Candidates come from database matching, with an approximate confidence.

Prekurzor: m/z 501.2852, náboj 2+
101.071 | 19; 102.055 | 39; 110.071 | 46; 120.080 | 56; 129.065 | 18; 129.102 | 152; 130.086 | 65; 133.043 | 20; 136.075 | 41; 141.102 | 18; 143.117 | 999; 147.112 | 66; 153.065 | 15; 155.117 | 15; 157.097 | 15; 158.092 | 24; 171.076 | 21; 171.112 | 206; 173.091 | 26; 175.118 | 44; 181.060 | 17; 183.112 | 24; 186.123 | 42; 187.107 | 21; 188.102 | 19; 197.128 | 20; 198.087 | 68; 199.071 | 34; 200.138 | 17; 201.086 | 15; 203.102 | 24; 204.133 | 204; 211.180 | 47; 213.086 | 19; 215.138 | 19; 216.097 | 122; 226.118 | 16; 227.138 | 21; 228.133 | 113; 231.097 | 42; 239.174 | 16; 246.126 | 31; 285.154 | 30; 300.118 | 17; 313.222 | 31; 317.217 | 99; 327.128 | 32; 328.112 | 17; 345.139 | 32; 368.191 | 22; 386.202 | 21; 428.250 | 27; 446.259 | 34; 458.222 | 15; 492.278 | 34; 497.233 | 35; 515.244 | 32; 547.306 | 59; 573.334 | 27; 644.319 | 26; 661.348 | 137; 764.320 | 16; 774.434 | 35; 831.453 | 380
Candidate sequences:
- GIGLNTEIGK 99%
Modified residues: none
Molecular formula: C43H76N12O15
Calculated mass: 1000.5553 Da
Precursor error: +0.5 ppm
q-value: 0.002
Protein match: Calcium-transporting ATPase (bma-sca-1, A0A0I9R347)
Residues: 228-237
Taxon: Brugia malayi
Residues the ladder does not order: G1-I2
Annotation:
* 147.112 = y1
* 204.133 = y2
* 317.217 = y3
* 446.259 = y4
* 547.306 = y5
* 661.348 = y6
* 774.434 = y7
* 831.453 = y8
* 171.112 = b2
* 228.133 = b3
* 129.102 = y1-H2O
* 130.086 = y1-NH3
* 186.123 = y2-H2O
* 187.107 = y2-NH3
* 428.250 = y4-H2O
* 644.319 = y6-NH3
* 143.117 = a2
* 200.138 = a3
* 492.278 = parent-H2O 2+
* 188.102 = int NT-CO
* 198.087 = int NT-H2O
* 203.102 = int TE-CO
* 213.086 = int TE-H2O
* 216.097 = int NT
* 231.097 = int TE
* 285.154 = int GLN
* 327.128 = int NTE-H2O
* 345.139 = int NTE
* 386.202 = int GLNT
* 458.222 = int LNTE
* 102.055 = imm. E

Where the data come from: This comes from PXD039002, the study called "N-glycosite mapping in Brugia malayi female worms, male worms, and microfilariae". The analysed material came from Brugia malayi. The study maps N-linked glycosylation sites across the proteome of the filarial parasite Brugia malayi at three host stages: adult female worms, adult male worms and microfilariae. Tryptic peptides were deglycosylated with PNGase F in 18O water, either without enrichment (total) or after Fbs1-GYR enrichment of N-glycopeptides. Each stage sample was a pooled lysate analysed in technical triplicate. The sample: material: microfilariae; time: microfilariae; treatment: PNGase F deglycosylation in 18O water; extract: total tryptic peptides (no enrichment). The protease used was trypsin. Instrument: Q Exactive, HCD.